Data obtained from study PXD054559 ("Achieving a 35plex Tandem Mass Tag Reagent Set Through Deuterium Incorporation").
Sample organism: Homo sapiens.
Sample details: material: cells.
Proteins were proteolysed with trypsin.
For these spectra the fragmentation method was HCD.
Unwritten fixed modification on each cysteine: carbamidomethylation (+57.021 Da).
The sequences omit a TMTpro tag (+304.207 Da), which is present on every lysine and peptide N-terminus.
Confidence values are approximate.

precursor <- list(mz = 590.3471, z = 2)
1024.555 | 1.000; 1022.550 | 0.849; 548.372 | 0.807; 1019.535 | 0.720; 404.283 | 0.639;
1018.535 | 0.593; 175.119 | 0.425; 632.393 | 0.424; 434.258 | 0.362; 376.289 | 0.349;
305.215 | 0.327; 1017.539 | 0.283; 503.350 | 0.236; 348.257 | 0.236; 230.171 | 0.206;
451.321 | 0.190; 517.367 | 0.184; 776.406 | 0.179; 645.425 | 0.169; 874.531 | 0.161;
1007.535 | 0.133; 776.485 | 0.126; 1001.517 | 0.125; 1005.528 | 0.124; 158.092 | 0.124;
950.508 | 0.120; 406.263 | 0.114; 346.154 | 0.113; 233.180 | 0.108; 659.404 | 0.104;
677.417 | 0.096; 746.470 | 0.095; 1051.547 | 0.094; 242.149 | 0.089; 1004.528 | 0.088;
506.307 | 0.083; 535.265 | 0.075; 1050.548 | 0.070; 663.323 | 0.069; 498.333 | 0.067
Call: VLQTAGMR
Conf.: near certain, 99%
Calculated mass: 1178.6766 Da
Mass error: +2.6 ppm
Bond coverage: 6 of 7
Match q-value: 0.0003
Protein match: FERM, ARHGEF and pleckstrin domain-containing protein 2 (FARP2, O94887)
Taxon: Homo sapiens
Residues the ladder does not order: A5-G6
Assignments: 404.283 = b1, 175.119 = y1, 376.289 = a1, 305.215 = whole tag, 517.367 = b2, 776.406 = y7, 645.425 = b3, 874.531 = b6, 158.092 = y1-NH3, 346.154 = y3-NH3, 746.470 = b4, 535.265 = y5, 663.323 = y6